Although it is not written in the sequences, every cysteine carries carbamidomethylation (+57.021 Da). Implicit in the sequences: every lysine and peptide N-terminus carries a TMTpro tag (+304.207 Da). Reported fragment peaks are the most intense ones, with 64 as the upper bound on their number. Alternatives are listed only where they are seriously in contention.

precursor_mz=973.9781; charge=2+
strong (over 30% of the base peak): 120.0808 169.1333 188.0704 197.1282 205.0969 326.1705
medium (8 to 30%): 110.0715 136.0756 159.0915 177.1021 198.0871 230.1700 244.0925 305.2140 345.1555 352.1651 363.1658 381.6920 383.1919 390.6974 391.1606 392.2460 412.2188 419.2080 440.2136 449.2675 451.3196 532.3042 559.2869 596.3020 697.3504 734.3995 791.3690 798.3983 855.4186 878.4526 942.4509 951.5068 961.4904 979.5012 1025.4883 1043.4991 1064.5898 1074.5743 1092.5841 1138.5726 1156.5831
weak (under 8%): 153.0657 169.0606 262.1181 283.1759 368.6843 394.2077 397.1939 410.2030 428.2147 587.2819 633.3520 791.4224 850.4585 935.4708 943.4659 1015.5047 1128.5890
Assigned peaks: 205.0969 -> y1, 352.1651 -> y2, 791.3690 -> y7, 392.2460 -> b1, 449.2675 -> b2, 596.3020 -> b3, 697.3504 -> b4, 798.3983 -> b5, 855.4186 -> b6, 942.4509 -> b7, 1043.4991 -> b8, 1156.5831 -> b9, 532.3042 -> b3-CH4SO, 633.3520 -> b4-CH4SO, 734.3995 -> b5-CH4SO, 791.4224 -> b6-CH4SO, 878.4526 -> b7-CH4SO, 979.5012 -> b8-CH4SO, 1025.4883 -> b8-H2O, 1092.5841 -> b9-CH4SO, 1138.5726 -> b9-H2O, 1015.5047 -> a8, 1128.5890 -> a9, 244.0925 -> int EGG, 262.1181 -> int GGF, 326.1705 -> int PVE, 383.1919 -> int PVEG, 391.1606 -> int EGGF, 440.2136 -> int PVEGG, 587.2819 -> int PVEGGF, 120.0808 -> imm F, 159.0915 -> imm W, 305.2140 -> intact tag
Interpretation: SGM[Oxidation]TTGSTLPVEGGFW (confidence 99%)
Chemical formula: C80[13C]7H132N18[15N]2O28S
Mass error: +0.0 ppm
Share of listed intensity explained: 54%
Bond coverage: 11 of 15
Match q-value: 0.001
Species: Homo sapiens
Precursor neutral mass: 1945.942 Da

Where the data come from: The sample was taken from Homo sapiens. Experimental condition: strain: PC3; fraction: 8. Proteolysis: trypsin. Mass spectrometer Q Exactive, fragmentation HCD.